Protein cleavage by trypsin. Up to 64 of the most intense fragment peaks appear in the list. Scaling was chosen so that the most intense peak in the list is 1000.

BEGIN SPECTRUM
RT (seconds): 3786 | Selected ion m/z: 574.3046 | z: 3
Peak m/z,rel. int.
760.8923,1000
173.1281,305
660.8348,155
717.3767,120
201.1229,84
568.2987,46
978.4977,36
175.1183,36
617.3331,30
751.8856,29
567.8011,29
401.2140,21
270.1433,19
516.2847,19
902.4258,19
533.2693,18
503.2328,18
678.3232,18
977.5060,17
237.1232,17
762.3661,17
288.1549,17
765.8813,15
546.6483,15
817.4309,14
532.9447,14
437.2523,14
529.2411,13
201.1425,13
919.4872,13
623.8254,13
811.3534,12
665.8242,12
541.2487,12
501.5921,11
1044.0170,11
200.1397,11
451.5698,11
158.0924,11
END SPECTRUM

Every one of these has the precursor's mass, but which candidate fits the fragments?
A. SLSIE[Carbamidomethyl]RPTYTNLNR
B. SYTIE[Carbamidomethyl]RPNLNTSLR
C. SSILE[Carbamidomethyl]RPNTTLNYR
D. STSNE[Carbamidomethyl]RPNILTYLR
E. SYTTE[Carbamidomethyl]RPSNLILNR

Option A.

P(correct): 90%
Interpreted peaks: 158.0924 (y1-NH3), 173.1281 (a2), 175.1183 (y1), 201.1229 (b2), 270.1433 (b3-H2O), 288.1549 (b3), 516.2847 (y4), 567.8011 (y9 2+), 568.2987 (parent-H2O 3+), 617.3331 (y5), 660.8348 (y10 2+), 717.3767 (y11 2+), 751.8856 (y12-H2O 2+), 760.8923 (y12 2+), 817.4309 (y13 2+), 978.4977 (y8)